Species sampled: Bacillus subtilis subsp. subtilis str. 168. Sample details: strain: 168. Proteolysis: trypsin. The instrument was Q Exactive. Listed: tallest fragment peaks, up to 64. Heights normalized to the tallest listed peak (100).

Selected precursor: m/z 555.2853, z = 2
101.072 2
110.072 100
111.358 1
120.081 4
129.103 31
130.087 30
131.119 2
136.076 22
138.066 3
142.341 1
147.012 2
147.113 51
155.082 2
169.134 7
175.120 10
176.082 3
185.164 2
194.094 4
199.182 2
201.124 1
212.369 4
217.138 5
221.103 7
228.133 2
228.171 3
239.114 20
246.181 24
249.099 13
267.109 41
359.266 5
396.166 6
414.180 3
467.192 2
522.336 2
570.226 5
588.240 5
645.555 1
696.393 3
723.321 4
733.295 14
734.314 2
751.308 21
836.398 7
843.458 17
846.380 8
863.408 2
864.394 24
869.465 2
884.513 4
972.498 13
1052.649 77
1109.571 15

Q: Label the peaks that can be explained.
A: 110.072 is imm H, 147.113 is y1, 267.109 is b2, 129.103 is y1-H2O, 130.087 is y1-NH3, 864.394 is b7, 246.181 is y2, 136.076 is imm Y, 751.308 is b6, 239.114 is a2, 843.458 is y7, 1109.571 is precursor, 733.295 is b6-H2O, 249.099 is b2-H2O, 972.498 is y8, 846.380 is b7-H2O, 836.398 is a7, 396.166 is b3-H2O, 588.240 is b5, 570.226 is b5-H2O, 359.266 is y3, 120.081 is imm F, 228.171 is y2-H2O, 696.393 is y6, 414.180 is b3, 522.336 is y4

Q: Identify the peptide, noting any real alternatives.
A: HEFSSYLVK
Confidence in the match: 99%

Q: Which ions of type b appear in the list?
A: b2, b3, b5, b6 and b7.

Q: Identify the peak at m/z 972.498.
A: m/z 972.498 is assigned as y8, that is, the last 8 residues (EFSSYLVK), charge 1+.